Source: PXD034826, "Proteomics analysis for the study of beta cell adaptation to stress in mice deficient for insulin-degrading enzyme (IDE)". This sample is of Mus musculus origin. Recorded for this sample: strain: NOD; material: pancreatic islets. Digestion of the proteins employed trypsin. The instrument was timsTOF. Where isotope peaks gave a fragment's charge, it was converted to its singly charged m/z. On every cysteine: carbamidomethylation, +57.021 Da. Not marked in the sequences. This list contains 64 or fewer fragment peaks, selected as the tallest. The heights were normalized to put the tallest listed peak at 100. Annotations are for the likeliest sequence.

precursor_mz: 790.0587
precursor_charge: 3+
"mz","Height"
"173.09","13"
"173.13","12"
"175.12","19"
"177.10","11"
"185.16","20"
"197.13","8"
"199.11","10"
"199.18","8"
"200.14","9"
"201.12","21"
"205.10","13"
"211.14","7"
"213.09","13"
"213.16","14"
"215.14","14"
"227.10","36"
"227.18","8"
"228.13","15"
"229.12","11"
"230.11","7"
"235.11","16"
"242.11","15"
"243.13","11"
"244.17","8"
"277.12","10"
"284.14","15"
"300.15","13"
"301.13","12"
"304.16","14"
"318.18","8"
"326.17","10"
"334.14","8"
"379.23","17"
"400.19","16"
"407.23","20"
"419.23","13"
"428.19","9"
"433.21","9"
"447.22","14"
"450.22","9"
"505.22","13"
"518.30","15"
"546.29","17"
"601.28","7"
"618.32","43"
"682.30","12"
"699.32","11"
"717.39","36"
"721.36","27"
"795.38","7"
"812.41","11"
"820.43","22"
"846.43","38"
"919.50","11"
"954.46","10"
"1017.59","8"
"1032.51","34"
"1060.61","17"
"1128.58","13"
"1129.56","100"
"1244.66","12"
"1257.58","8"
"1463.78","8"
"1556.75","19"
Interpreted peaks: y1+ (175.12); a2+ (185.16); b2+ (213.16); internal PGS (242.11); internal DAI (300.15); y3-H2O+ (400.19); internal PGSW (428.19); y5+ (618.32); b7-NH3+ (682.30); b7+ (699.32); y6+ (717.39); b8-NH3+ (795.38); b8+ (812.41); y7+ (846.43); y8+ (1032.51); y9+ (1129.56); y13+ (1556.75)
Sequence: IVNGEDAIPGSWPWQ[Deamidated]VSLQDR
Match confidence: 90%
Intensity explained: 41%
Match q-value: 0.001
Precursor neutral mass: 2367.154 Da
Order taken from the database: I1-V2, N3-A7, P9-W12, S17-D20